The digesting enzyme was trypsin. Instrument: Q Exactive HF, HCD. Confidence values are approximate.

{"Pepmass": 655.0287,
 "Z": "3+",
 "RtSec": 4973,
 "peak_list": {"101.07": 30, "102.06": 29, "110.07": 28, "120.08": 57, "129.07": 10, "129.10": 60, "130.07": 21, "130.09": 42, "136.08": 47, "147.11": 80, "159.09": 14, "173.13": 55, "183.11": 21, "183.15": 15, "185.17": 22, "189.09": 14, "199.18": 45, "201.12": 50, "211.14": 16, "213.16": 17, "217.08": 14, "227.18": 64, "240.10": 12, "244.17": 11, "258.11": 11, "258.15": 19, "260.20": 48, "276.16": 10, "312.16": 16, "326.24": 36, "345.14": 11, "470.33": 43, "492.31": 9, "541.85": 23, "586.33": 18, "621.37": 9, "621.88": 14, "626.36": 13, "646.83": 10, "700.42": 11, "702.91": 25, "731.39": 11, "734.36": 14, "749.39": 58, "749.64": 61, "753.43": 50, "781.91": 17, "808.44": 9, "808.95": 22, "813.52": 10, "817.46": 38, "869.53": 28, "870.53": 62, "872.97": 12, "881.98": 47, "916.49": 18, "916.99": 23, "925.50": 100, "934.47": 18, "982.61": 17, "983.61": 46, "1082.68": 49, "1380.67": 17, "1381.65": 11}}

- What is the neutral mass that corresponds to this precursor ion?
  In daltons, 1962.064, from (m/z − 1.00728) × 3.

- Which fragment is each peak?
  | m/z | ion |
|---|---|
| 925.50 | y15²⁺ |
| 147.11 | y1 |
| 227.18 | int(II) |
| 129.10 | y1-H2O |
| 173.13 | a2 |
| 201.12 | b2 |
| 753.43 | y12²⁺ |
| 260.20 | y2 |
| 881.98 | y14²⁺ |
| 136.08 | immonium Y |
| 199.18 | int(II-CO) |
| 470.33 | y4 |
| 130.09 | y1-NH3 |
| 817.46 | y13²⁺ |
| 101.07 | immonium Q |
| 102.06 | immonium E |
| 702.91 | y11²⁺ |
| 916.99 | y15-NH3²⁺ |
| 808.95 | y13-NH3²⁺ |
| 183.11 | b2-H2O |
| 916.49 | y15-H2O²⁺ |
| 211.14 | int(PI) |
| 312.16 | b3-H2O |
| 183.15 | int(PI-CO) |
| 189.09 | int(SE-CO) |
| 159.09 | immonium W |
| 621.88 | y10²⁺ M+1 |
| 217.08 | int(SE) |
| 872.97 | y14-H2O²⁺ |
| 240.10 | int(EQ-H2O) |
| 258.11 | int(EQ) |
| 345.14 | int(SEQ) |
| 621.37 | y10²⁺ |

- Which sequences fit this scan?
  1. ISEQTYQLSRWTPIIK	0.99

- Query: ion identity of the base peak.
  m/z 925.50, ion y15²⁺, the last 15 residues (SEQTYQLSRWTPIIK), charge 2+.

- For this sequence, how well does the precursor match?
  From the calculated m/z, 655.0264, an error of +3.5 ppm follows.

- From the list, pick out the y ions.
  y1, y2, y4, y10, y11, y12, y13, y14 and y15.

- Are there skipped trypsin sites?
  The enzyme failed to cut after R10, giving a count of 1.